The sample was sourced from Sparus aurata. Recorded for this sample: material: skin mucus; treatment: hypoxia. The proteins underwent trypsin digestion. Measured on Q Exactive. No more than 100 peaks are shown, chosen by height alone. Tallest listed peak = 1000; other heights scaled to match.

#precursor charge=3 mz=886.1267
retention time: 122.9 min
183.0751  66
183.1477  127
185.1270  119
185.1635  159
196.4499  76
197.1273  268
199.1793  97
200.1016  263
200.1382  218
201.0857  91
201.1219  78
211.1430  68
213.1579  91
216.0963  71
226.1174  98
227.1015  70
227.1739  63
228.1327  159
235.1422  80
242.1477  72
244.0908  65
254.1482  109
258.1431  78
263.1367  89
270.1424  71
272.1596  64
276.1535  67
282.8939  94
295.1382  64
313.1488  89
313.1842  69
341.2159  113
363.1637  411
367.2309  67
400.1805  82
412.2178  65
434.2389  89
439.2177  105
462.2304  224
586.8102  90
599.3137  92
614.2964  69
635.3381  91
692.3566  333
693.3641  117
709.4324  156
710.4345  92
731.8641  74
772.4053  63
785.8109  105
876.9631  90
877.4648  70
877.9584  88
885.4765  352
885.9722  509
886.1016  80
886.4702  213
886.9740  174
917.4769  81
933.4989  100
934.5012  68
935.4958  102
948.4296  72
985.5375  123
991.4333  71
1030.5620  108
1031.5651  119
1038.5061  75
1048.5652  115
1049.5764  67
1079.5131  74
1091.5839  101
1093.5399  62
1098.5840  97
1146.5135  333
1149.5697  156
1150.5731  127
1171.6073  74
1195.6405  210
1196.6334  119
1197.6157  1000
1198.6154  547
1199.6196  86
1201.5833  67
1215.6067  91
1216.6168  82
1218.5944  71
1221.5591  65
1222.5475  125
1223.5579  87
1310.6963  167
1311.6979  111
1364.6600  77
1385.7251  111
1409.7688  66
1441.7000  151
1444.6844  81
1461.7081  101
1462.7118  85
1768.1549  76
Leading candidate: NIIIQHESIFPSQSELQGPVYEK - 99%
Formula: C120H186N30O38 | Error: +1.4 ppm | Bonds covered: 12 of 22 | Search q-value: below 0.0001 | Organism: Sparus aurata | Measured neutral mass: 2655.358 Da | Residues the ladder does not order: N1-I2, I4-S8, S12-Q13, S14-E15, L16-Q17, P19-V20, E22-K23
Peak labels:
m/z 200.14: a2
m/z 228.13: b2
m/z 254.15: int GPV
m/z 258.14: y2-18
m/z 276.15: y2
m/z 295.14: int PSQ-18
m/z 313.15: int PSQ
m/z 341.22: b3
m/z 400.18: int PSQS
m/z 439.22: y3
m/z 635.34: y5
m/z 692.36: y6
m/z 693.36: y6 isotope
m/z 917.48: b8-18
m/z 933.50: y8
m/z 934.50: y8 isotope
m/z 935.50: b8
m/z 1030.56: b9-18
m/z 1031.57: b9-18 isotope
m/z 1048.57: b9
m/z 1049.58: b9 isotope
m/z 1149.57: y10
m/z 1150.57: y10 isotope
m/z 1195.64: b10
m/z 1196.63: b10 isotope
m/z 1364.66: y12
m/z 1444.68: y13-17
m/z 1461.71: y13
m/z 1462.71: y13 isotope